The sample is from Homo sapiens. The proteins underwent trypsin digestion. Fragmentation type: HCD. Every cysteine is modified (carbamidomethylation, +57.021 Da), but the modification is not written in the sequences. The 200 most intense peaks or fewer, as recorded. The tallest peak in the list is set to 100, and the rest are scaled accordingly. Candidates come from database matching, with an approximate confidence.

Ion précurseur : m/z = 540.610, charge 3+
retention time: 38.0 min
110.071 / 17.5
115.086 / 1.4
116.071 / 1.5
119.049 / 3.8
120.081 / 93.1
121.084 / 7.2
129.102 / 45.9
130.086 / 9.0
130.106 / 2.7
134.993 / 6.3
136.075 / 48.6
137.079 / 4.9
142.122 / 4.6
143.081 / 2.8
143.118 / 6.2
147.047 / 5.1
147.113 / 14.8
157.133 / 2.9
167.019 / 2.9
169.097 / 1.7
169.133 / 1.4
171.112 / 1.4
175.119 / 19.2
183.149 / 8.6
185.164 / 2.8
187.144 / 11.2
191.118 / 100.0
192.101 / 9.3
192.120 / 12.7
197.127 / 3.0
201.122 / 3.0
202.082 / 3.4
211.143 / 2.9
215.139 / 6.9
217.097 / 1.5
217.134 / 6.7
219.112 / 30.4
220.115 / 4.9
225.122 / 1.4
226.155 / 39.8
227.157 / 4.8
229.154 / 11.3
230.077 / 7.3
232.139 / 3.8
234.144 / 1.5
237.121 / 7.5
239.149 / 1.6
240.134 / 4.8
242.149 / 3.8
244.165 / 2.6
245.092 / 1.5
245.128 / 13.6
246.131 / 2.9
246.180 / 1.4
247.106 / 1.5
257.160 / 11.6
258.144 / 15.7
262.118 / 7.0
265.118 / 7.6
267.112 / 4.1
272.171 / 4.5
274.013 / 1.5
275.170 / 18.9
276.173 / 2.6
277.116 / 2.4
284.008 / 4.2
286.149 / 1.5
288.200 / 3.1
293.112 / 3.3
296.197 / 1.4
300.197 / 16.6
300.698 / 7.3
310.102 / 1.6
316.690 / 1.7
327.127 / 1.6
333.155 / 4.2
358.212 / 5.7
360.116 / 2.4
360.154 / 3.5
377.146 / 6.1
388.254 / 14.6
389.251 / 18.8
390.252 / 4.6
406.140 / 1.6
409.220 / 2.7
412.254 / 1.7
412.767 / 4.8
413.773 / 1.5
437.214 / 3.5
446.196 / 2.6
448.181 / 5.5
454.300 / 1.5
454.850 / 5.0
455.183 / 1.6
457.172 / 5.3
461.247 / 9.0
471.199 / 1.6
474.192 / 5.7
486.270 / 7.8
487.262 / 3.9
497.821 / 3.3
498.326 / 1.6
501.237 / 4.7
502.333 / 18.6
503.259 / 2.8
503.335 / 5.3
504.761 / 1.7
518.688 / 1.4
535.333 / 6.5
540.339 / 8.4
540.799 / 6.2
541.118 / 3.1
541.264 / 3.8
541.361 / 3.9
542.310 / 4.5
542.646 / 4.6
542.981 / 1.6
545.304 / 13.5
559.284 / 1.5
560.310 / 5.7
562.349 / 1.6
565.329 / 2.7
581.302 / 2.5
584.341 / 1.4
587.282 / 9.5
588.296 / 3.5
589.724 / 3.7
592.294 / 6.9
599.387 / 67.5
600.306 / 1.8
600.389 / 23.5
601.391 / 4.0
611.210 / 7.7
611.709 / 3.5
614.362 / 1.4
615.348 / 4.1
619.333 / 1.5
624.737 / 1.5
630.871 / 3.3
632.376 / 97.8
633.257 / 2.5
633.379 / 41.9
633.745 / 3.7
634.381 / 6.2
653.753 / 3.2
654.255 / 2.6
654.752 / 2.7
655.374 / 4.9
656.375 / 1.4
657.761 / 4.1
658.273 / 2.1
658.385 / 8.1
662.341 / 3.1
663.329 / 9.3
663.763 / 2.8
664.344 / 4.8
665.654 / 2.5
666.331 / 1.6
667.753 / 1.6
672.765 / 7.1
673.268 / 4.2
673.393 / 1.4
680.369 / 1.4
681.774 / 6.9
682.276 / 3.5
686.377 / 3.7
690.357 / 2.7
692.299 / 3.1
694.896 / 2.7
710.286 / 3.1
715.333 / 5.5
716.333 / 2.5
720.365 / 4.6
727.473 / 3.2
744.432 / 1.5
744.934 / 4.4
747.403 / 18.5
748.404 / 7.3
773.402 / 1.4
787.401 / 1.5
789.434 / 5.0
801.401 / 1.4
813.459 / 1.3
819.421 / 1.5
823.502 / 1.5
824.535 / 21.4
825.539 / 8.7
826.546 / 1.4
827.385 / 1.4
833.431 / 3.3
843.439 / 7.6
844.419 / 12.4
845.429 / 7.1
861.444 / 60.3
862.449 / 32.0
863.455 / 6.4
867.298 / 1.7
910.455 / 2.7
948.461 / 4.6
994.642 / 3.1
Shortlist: {"(carb)-FHGRAFNDPFIQK": 0.99}
Formula: C75H106N22O19; Theoretical neutral mass: 1618.8005 Da; Explained intensity: 37%; Source protein: Heat shock protein 105 kDa (HSPH1, Q92598); Taxon: Homo sapiens; Observed mass: 1618.808 Da; Order taken from the database: F1-A5, P9-F10
Annotated peaks:
110.071  immonium H
120.081  immonium F
121.084  immonium F iso1
129.102  y1-H2O
130.086  y1-NH3
130.106  y1-H2O iso1
147.113  y1
257.160  y2-H2O
258.144  y2-NH3
275.170  y2
276.173  y2 iso1
316.690  y5^2+
327.127  internal NDP
333.155  internal AFN
358.212  internal PFI
360.154  internal DPF
377.146  internal FND
388.254  y3
437.214  b7^2+
448.181  internal AFND
486.270  internal PFIQ
504.761  y8^2+
615.348  y5-NH3
632.376  y5
633.379  y5 iso1
634.381  y5 iso2
747.403  y6
748.404  y6 iso1
843.439  y7-H2O
844.419  y7-NH3
845.429  y7-NH3 iso1
861.444  y7
862.449  y7 iso1
863.455  y7 iso2